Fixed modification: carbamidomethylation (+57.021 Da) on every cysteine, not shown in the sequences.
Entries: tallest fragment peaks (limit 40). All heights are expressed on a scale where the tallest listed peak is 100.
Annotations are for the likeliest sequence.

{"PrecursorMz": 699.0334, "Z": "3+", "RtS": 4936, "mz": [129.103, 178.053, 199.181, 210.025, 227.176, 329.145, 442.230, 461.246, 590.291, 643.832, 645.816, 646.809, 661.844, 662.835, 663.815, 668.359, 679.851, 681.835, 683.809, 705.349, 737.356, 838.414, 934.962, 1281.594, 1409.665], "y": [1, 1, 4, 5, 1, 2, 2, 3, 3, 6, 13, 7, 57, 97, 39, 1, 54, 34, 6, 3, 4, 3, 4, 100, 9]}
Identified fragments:
y4 461.246
y5 +E 590.291
y6 +F 737.356
y7 +T 838.414
y11 1281.594
y12 +K 1409.665
y12 2+ 705.349
y17 2+ 934.962
b2 +LL 227.176
a2 199.181
Proposed peptide: LLSGTTLKPSVCTFEATNR
Confidence in the match: 90%
Mods: only the fixed ones
Calculated mass: 2094.0779 Da
Precursor mass error: +0.2 ppm
Intensity explained: 29%
Bonds covered: 7 of 18
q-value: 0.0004
Precursor neutral mass: 2094.078 Da
Order taken from the database: S3-L7, P9-C12, A16-R19

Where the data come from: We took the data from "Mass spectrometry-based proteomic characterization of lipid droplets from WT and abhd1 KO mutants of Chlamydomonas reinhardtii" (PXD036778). Sample from Chlamydomonas reinhardtii. The sample: material: isolated lipid droplets; treatment: nitrogen starvation; genotype: wild type. Proteins were proteolysed with trypsin. Acquisition instrument: Q Exactive HF.